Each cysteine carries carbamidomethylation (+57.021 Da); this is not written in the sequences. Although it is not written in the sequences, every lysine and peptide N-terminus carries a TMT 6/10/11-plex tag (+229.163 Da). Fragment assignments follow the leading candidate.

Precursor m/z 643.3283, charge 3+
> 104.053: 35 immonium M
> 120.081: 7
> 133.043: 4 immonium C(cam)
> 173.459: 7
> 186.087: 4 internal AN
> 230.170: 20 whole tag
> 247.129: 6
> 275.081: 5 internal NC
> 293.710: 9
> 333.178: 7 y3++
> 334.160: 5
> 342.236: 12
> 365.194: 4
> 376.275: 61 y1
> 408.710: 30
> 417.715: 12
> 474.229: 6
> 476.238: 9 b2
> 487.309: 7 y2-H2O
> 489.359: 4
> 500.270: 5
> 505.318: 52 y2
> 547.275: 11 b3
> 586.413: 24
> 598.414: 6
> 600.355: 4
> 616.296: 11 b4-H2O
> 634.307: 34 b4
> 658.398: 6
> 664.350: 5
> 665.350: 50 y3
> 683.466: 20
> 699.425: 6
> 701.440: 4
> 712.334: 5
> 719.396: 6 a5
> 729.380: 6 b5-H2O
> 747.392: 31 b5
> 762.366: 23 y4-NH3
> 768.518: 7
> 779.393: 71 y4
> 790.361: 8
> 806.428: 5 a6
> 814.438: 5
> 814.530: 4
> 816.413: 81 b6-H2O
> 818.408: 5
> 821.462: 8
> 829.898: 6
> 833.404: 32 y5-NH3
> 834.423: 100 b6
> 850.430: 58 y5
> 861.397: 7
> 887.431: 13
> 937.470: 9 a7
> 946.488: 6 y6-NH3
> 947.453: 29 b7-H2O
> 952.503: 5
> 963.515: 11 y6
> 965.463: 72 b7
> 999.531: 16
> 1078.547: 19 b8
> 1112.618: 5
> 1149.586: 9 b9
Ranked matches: {"MDASLSMLANCEK": "very strong"}
PTMs: only the fixed ones
Chemical formula: C74[13C]8H140N18[15N]2O26S3
Calculated mass: 1926.9619 Da
Error: +0.6 ppm
Backbone bonds with an ion: 11 of 12
From protein: Dynein axonemal light chain 1 (DNAL1, Q4LDG9)
Position in protein: 40-52

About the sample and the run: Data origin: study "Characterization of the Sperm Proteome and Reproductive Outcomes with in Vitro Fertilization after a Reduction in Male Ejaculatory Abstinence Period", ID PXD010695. Sample source (organism): Homo sapiens. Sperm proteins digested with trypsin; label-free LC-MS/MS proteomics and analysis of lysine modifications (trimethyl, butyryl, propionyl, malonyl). Peptides were generated by digestion with trypsin. MS instrument: Orbitrap Fusion | fragmentation: HCD.